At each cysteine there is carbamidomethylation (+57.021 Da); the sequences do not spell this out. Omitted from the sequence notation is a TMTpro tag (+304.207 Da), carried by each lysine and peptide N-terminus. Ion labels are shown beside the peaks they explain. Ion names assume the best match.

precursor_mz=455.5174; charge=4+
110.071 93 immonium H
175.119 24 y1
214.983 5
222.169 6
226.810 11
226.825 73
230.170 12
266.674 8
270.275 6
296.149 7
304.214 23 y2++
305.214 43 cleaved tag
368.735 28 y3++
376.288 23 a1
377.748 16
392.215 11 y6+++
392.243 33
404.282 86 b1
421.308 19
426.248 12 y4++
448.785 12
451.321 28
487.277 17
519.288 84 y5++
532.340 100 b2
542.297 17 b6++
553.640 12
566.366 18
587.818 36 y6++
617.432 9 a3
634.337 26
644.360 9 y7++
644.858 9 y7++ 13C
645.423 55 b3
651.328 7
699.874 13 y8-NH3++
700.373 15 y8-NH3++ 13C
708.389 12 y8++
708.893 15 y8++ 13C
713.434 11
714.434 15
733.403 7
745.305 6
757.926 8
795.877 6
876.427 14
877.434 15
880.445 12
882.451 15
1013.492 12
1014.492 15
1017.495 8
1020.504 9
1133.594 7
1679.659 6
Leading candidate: VQLHWDEKR, 99%
Modifications: only the fixed ones
Calculated monoisotopic mass: 1818.0397 Da
Precursor error: +0.4 ppm
Matched intensity: 60%
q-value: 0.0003
Measured neutral mass: 1818.040 Da
Stretches of unproven order: none

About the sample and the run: Digestion protease: trypsin. MS used: Orbitrap Fusion Lumos.